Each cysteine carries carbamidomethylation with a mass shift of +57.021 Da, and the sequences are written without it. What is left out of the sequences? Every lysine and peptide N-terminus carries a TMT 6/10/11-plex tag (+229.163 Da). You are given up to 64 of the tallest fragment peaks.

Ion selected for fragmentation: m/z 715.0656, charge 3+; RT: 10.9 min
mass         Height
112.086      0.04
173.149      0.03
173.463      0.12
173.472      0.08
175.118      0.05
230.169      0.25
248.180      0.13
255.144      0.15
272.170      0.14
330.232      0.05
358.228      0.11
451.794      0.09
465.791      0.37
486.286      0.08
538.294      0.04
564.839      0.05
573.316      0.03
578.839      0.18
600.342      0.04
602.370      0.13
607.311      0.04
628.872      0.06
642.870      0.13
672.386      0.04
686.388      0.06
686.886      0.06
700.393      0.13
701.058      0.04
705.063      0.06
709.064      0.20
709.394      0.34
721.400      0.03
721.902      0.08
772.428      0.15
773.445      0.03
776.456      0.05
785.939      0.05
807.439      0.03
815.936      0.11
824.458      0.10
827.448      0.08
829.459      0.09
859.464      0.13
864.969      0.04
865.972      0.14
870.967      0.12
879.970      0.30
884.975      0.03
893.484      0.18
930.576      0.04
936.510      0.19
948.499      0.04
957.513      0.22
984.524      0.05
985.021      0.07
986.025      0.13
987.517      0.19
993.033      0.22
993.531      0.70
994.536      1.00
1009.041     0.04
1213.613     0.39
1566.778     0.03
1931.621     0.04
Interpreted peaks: 112.086 is imm R-NH3 | 175.118 is y1 | 230.169 is tag ion | 255.144 is y2-NH3 | 272.170 is y2 | 330.232 is a1 | 358.228 is b1 | 465.791 is b4++ | 486.286 is b2 | 573.316 is b3 | 578.839 is b6++ | 600.342 is y5 | 607.311 is y11++ | 642.870 is b7++ | 686.388 is b8++ | 686.886 is b8++ isotope | 709.064 is precursor-H2O+++ | 709.394 is precursor-NH3+++ | 721.902 is b9++ | 772.428 is y7 | 785.939 is y12++ | 815.936 is b11++ | 829.459 is y13++ | 859.464 is y8 | 870.967 is b12-H2O++ | 879.970 is b12++ | 884.975 is y14-NH3++ | 893.484 is y14++ | 930.576 is b4 | 936.510 is b13++ | 987.517 is y9 | 1213.613 is y11
Best hit: QQSKPEQSATSQIPR, 0.99
Mods: only the fixed ones
Formula: C85[13C]8H157N25[15N]2O30
Monoisotopic mass: 2142.1799 Da
Precursor error: -2.3 ppm
Explained intensity: 52%
Cleavages seen: 13 of 14
Neutral mass: 2142.175 Da

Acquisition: The biological material was derived from Thermochaetoides thermophila. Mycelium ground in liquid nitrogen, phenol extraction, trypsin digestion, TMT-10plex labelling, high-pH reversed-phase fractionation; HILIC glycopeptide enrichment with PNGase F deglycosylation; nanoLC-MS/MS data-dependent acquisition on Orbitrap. Sample details: strain: CGMCC 3.17990; material: mycelium; medium: CCM medium; time: 3 days growth; temperature: 30, 50 and 55 °C mixed in one TMT set; fraction: 6. Cleaved with trypsin. Peptides were fragmented with HCD and the spectra were recorded on Q Exactive Plus.